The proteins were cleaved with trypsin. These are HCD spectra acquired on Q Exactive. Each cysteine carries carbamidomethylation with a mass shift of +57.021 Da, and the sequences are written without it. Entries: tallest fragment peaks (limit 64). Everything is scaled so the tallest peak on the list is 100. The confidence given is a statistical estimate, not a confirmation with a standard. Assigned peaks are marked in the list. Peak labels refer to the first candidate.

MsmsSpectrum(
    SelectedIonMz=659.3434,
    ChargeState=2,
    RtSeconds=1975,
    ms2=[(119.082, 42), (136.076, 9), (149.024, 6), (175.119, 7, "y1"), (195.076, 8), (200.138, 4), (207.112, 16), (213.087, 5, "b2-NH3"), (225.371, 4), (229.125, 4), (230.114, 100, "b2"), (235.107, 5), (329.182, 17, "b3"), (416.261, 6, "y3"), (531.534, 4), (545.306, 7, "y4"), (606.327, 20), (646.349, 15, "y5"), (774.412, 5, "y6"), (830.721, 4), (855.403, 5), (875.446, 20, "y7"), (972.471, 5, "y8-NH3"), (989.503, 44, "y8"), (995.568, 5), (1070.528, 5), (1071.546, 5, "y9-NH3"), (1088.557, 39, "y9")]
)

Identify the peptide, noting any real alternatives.
TQVNTQTEQLR (confident, 99%)

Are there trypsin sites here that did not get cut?
Count: 0.